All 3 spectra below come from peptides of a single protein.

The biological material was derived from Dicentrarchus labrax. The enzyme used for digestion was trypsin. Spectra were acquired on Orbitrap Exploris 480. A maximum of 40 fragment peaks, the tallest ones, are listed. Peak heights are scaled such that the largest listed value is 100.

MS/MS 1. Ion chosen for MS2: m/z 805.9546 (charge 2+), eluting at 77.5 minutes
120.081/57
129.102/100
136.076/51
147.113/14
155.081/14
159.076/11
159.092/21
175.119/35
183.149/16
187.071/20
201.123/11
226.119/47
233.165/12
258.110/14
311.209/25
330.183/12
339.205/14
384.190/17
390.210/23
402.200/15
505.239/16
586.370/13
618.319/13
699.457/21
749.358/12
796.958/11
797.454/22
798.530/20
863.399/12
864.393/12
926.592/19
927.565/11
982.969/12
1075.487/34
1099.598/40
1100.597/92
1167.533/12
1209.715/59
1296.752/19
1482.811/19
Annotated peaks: 175.12 = y1 +R; 586.37 = y5; 699.46 = y6 +L; 798.53 = y7 +V; 926.59 = y8 +Q; 1209.72 = y10 +PW; 1296.75 = y11 +S; 1482.81 = y13 +GE; 402.20 = b4; 384.19 = b4-H2O; 796.96 = p-H2O++; 797.45 = p-NH3++; 159.09 = immonium W
Sequence: KGESPWQVLLLNAR
Conf.: 0.99

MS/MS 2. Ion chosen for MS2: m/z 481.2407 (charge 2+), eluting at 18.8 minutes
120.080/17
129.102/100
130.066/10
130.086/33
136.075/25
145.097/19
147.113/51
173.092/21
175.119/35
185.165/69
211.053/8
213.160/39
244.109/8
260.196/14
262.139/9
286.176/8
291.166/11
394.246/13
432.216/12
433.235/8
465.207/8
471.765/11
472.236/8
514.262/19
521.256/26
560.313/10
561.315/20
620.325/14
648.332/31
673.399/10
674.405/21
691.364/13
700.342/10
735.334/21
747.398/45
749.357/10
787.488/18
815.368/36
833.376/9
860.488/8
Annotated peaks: 147.11 = y1 +K; 262.14 = y2 +D; 514.26 = b4; 700.34 = b5 +W; 815.37 = b6 +D; 129.10 = y1-H2O; 130.09 = y1-NH3; 472.24 = p-H2O++
Sequence: VREEWDK
Conf.: 0.90

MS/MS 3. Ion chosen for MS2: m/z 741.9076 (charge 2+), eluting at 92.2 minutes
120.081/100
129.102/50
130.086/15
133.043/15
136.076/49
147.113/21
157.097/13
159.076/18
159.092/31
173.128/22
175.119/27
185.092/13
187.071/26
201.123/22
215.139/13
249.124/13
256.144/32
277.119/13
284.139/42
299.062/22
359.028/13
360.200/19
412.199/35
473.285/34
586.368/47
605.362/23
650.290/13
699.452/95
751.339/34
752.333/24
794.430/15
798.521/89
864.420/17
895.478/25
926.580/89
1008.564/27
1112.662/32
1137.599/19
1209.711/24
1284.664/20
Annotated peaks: 175.12 = y1 +R; 360.20 = y3 +NA; 473.29 = y4 +L; 586.37 = y5 +L; 699.45 = y6 +L; 798.52 = y7 +V; 926.58 = y8 +Q; 1112.66 = y9 +W; 1209.71 = y10 +P; 605.36 = y10++; 187.07 = b2 +GE; 159.08 = a2; 157.10 = internal SP-CO; 185.09 = internal SP; 256.14 = internal PW-CO; 284.14 = internal PW; 412.20 = internal PWQ; 159.09 = immonium W
Sequence: GESPWQVLLLNAR
Conf.: 0.99
Probably mixed in: VTFELTYEELLK, 2+, precursor 742.90. Ions: 147.11 = y1; 201.12 = b2; 794.43 = y6; 895.48 = y7; 1008.56 = y8; 1137.60 = y9

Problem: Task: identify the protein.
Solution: Vitamin K-dependent protein C (proca, A0A8P4KGN8).

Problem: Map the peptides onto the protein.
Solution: KGESPWQVLLLNAR (202-215), GESPWQVLLLNAR (203-215), VREEWDK (426-432).

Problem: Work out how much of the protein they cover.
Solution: The peptides cover 21 of the 442 residues, i.e. 5%.